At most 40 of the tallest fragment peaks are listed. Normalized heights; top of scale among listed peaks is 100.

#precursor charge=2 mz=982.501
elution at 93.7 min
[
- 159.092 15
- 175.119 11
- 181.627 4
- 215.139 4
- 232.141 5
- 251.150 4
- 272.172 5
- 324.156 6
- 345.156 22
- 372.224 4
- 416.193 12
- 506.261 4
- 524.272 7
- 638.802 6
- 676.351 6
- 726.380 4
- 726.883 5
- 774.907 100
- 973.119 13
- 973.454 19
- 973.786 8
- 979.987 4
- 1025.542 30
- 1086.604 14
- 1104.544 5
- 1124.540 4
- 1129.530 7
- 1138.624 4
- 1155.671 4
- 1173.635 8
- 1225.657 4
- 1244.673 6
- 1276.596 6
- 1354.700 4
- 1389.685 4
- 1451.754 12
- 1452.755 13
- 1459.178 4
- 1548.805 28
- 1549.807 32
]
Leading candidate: SAWAPPESLPAGLWEAGPK [high]
Backbone bonds with an ion: 8 of 18
Neutral mass: 1962.987 Da
Labelled peaks: [(159.092, "imm(W)"), (324.156, "int PPE"), (345.156, "b3+"), (372.224, "y4+"), (416.193, "b4+"), (524.272, "int PPESL"), (726.380, "y14++"), (726.883, "y14++ 13C"), (774.907, "y15++"), (1025.542, "y10+"), (1138.624, "y11+"), (1225.657, "y12+"), (1354.700, "y13+"), (1451.754, "y14+"), (1452.755, "y14+ 13C"), (1548.805, "y15+"), (1549.807, "y15+ 13C")]
Probable co-eluting peptide: LHLQSTDYGNFLANEASPLTVSVIDDK [z=3] - b2+ 251.150, y6+ 676.351, y10+ 1086.604, b10+ 1129.530, y11+ 1173.635, y12+ 1244.673, b11+ 1276.596, b12+ 1389.685

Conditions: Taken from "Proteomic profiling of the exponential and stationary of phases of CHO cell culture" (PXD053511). The biological material was derived from Cricetulus griseus. Recorded for this sample: strain: CHO-K1GS (non-antibody producing); material: cell pellet; medium: CD FortiCHO with 4 mM L-glutamine; treatment: cycloheximide before harvest; dose: 100 µg/ml for 5 min; time: 96 h (exponential phase). Digestion: trypsin. Mass spectrometer Orbitrap Eclipse, fragmentation HCD.